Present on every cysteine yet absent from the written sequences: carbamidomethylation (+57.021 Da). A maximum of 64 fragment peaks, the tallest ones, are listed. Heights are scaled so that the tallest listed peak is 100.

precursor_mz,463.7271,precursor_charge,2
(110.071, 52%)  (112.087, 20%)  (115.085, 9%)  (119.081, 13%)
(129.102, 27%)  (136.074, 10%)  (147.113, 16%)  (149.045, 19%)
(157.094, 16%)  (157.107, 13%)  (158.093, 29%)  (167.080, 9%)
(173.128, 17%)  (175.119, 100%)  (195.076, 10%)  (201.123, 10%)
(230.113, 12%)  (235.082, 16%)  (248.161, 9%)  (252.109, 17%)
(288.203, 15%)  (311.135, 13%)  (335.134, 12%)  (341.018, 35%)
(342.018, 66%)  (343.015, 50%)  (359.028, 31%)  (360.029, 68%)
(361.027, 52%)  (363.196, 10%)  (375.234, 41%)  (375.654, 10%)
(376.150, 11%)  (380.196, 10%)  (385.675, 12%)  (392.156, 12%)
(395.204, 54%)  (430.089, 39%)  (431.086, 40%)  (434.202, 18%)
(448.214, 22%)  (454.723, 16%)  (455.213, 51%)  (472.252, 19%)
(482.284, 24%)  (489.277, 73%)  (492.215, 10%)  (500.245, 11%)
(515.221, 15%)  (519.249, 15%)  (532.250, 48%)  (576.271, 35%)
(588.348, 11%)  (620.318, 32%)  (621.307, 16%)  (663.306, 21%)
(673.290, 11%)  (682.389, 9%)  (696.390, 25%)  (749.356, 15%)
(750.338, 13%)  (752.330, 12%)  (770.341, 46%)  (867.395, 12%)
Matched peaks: 175.12 -> y1 | 395.20 -> y3 | 673.29 -> y5 | 770.34 -> y6 | 385.68 -> y6 2+ | 532.25 -> b4 | 752.33 -> b6 | 157.11 -> y1-H2O | 158.09 -> y1-NH3 | 492.22 -> y4-H2O | 515.22 -> b4-NH3 | 454.72 -> precursor-H2O 2+ | 455.21 -> precursor-NH3 2+ | 376.15 -> internal-PYD | 112.09 -> Imm-R-NH3 | 136.07 -> Imm-Y
Sequences that fit:
* RPYDYGR: high, 98%
Mods: none | Theoretical neutral mass: 925.4406 Da | Precursor error: -1.0 ppm | Share of listed intensity explained: 29% | Order taken from the database: Y3-D4, Y5-G6
Looks chimeric with: KNHEEEMNSLR/3 at m/z 462.89, with 288.20 -> y2 | 375.23 -> y3 | 489.28 -> y4 | 620.32 -> y5 | 749.36 -> y6

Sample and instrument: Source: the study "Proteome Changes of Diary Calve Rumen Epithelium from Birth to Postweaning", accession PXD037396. The sample was obtained from Bos taurus. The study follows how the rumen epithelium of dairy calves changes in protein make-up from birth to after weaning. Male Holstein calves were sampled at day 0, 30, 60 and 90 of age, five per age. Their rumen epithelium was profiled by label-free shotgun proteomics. Recorded for this sample: strain: Holstein; material: rumen epithelium. Peptides were generated by digestion with trypsin. Fragmentation by HCD; spectra measured on Q Exactive HF.